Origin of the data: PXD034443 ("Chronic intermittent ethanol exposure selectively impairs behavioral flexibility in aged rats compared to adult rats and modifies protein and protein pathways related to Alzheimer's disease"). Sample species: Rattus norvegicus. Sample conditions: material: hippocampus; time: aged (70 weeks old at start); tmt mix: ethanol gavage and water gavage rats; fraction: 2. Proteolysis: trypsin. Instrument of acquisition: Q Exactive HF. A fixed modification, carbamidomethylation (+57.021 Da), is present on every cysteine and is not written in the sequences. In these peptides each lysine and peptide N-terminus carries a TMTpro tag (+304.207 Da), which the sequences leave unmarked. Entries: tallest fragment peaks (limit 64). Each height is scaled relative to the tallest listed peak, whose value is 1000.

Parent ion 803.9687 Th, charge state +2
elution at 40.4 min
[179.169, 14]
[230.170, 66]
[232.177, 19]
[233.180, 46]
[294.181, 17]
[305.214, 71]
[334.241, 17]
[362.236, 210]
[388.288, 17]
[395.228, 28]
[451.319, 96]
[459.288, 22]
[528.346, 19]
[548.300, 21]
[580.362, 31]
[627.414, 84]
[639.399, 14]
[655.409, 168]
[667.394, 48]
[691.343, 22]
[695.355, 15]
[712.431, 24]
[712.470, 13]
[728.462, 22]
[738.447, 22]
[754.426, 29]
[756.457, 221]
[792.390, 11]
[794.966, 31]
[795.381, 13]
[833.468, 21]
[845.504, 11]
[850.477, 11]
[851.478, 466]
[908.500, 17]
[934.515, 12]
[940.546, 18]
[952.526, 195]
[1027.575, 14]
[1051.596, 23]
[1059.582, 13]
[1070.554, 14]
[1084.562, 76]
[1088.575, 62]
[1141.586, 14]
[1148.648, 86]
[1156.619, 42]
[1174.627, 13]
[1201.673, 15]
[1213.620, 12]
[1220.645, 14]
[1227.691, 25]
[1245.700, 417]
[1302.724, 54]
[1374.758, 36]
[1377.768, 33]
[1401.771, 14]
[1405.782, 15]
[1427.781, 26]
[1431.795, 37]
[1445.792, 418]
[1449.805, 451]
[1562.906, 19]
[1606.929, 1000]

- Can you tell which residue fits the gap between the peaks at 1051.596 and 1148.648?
  Gap of 97.052 observed, consistent with residue mass 97.053 for proline (P).

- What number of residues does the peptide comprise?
  10 amino acid residues.

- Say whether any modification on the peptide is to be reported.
  No, nothing to report.

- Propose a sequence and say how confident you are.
  GPPVTPSSEK, 99%

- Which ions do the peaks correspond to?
  294.18 PPV internal, 305.21 cleaved tag, 334.24 a1, 362.24 b1, 395.23 PPVT internal, 451.32 y1, 459.29 b2, 528.35 a3, 580.36 y2, 627.41 a4, 655.41 b4, 667.39 y3, 728.46 a5, 738.45 b5-18, 754.43 y4, 756.46 b5, 794.97 p-18^2+, 833.47 y5-18, 851.48 y5, 934.52 y6-18, 940.55 b7, 952.53 y6, 1027.58 b8, 1051.60 y7, 1148.65 y8, 1156.62 b9, 1227.69 y9-18, 1245.70 y9, 1606.93 p